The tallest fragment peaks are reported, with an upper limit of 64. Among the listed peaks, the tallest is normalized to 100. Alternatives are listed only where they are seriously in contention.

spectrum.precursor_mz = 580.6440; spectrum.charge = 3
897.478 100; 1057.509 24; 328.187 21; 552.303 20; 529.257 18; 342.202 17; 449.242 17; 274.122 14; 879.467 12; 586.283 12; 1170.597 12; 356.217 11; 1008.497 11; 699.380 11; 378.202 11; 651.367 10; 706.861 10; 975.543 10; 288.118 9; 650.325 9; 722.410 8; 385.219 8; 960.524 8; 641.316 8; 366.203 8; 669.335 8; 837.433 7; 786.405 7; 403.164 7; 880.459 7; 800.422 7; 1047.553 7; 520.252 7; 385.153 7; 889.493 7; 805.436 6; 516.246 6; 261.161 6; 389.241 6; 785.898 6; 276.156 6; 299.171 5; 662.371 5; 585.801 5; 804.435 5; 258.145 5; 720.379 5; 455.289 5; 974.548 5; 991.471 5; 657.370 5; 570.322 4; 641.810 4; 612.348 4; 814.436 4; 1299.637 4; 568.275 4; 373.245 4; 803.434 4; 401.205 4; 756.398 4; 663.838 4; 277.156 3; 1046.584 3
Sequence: DLVLELC[+57.0215]PTSNLHTK (prob. 45%); or DIVLELC[+57.0215]PTSNLHTK (prob. 45%)
Leucine and isoleucine cannot be told apart here.
Peaks accounted for for the first candidate: {"y8+": 897.478, "y9+": 1057.509, "b3+": 328.187, "b5-H2O+": 552.303, "y9++": 529.257, "internal-VLE": 342.202, "y8++": 449.242, "internal-LC[+57.0215]": 274.122, "y8-H2O+": 879.467, "y10+": 1170.597, "internal-LEL": 356.217, "y6+": 699.380, "y12++": 706.861, "y11++": 650.325, "y3+": 385.219, "y11-H2O++": 641.316, "internal-ELC[+57.0215]": 403.164, "y8-NH3+": 880.459, "y7+": 800.422, "y9-H2O++": 520.252, "internal-ELC[+57.0215]-H2O": 385.153, "internal-LELC[+57.0215]": 516.246, "y10++": 585.801, "y14-NH3++": 804.435, "internal-LVLE": 455.289, "y11-NH3++": 641.810, "y5+": 612.348, "y11+": 1299.637, "y13++": 756.398}

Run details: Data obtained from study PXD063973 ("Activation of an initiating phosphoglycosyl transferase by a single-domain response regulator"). Material from Myxococcus xanthus DK 1622 was analysed. Sample details: strain: DK1622 background; material: cells. The peptides result from digestion with trypsin. Fragmentation by HCD; spectra measured on Orbitrap Exploris 480.